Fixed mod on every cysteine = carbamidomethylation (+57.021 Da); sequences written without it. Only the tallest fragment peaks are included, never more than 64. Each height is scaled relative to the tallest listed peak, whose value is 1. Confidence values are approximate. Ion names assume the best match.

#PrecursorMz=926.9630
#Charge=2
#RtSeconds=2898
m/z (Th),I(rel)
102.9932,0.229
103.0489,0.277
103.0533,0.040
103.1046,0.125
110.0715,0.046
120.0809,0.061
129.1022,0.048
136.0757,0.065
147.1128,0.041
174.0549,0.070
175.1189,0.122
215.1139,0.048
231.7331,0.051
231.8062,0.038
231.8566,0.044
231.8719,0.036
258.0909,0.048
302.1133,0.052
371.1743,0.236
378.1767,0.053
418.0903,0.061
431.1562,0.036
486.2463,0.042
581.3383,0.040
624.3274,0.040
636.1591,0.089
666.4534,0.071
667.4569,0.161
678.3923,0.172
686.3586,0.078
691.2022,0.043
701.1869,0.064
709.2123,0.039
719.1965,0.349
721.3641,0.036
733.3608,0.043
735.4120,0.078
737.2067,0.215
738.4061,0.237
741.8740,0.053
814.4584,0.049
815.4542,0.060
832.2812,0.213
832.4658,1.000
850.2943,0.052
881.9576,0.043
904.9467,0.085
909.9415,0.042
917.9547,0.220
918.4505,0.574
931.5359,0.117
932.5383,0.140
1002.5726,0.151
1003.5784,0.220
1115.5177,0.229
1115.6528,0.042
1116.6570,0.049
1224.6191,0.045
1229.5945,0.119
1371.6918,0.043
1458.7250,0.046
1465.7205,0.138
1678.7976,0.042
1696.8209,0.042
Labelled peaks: y1+ (175.1189), y10+ (1229.5945), y12++ (741.8740), b2+ (258.0909), b3+ (371.1743), b5+ (624.3274), b10+ (1224.6191), b11+ (1371.6918), b12+ (1458.7250), b14+ (1678.7976), y2-NH3+ (215.1139), y3-NH3+ (378.1767), y9-NH3+ (1115.5177), y12-NH3+ (1465.7205), y12-NH3++ (733.3608), precursor-H2O++ (917.9547), precursor-NH3++ (918.4505), imm F (120.0809), imm Y (136.0757)
Proposed peptide: CPLPRPW[+31.9898]ALTFSYGR (fairly high)
Mods: dioxidation on W7
Theoretical neutral mass: 1851.9090 Da
Precursor mass error: +1.3 ppm
Explained intensity: 30%
Species: Homo sapiens
Precursor neutral mass: 1851.911 Da
Stretches of unproven order: C1-P2, P4-R5, P6-T10, Y13-G14

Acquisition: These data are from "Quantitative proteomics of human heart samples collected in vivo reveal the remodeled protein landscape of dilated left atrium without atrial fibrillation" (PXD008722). Species of origin: Homo sapiens. The sample: material: right atrium biopsy; clinical group: mitral valve regurgitation; fraction: 7. Protein cleavage by trypsin. The mass spectrometer used was Q Exactive, with HCD as the fragmentation method.